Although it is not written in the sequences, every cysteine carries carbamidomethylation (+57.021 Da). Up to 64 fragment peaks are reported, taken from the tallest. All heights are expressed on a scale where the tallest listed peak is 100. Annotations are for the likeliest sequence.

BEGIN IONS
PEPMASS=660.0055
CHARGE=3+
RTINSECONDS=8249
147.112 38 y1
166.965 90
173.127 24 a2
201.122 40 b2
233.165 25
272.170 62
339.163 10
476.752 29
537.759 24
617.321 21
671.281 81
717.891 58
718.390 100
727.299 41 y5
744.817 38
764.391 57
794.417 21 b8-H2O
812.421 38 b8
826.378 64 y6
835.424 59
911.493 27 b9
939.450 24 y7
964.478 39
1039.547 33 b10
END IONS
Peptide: LSGRPEATVQLVEQYCK (fairly confident, 90%)
Modifications: only the fixed ones | Molecular formula: C85H140N24O28S | Bond coverage: 7 of 16 | Organism: Pseudomonas putida | Precursor neutral mass: 1976.995 Da

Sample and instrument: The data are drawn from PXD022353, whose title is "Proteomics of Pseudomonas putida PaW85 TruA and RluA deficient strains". Species sampled: Pseudomonas putida KT2440. Conditions of this sample: strain: PaW85 (KT2440 isogenic); material: whole cells; genotype: truA deletion; medium: M9 glucose + casamino acids; time: mid-log phase. The digest was prepared with trypsin. Spectrometer: LTQ Orbitrap XL.